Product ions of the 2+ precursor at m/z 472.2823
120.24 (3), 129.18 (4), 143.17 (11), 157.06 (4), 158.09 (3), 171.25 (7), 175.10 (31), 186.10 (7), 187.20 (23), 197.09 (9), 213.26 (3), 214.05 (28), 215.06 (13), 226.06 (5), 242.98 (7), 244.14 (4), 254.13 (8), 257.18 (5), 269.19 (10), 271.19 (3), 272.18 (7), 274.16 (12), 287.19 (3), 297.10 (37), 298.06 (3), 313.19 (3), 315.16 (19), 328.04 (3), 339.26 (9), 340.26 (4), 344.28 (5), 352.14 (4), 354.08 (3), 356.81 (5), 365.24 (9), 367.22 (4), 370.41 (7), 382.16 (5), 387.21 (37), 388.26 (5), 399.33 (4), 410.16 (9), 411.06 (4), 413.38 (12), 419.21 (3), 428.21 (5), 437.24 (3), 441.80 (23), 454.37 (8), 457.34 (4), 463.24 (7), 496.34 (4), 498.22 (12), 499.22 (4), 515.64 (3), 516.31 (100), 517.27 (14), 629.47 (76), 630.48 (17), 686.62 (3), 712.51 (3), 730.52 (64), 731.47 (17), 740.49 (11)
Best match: [Carbamyl]-GLTLELVR [favoured, 80%]
Interpreted peaks: 516.31 = y4; 629.47 = y5; 730.52 = y6; 387.21 = y3; 297.10 = b3-18; 175.10 = y1; 214.05 = b2; 315.16 = b3; 630.48 = y5 13C; 731.47 = y6 13C; 517.27 = y4 13C; 274.16 = y2; 498.22 = y4-18; 413.38 = y7-18^2; 410.16 = b4-18; 197.09 = b2-17; 186.10 = a2; 257.18 = y2-17; 428.21 = b4; 388.26 = y3 13C; 157.06 = y1-18; 712.51 = y6-18; 287.19 = a3

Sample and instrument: The sample was taken from Methylorubrum extorquens PA1. The digesting enzyme was trypsin. Fragmentation: HCD; instrument: Orbitrap Fusion. Expect fragment mass errors of up to 0.5 m/z.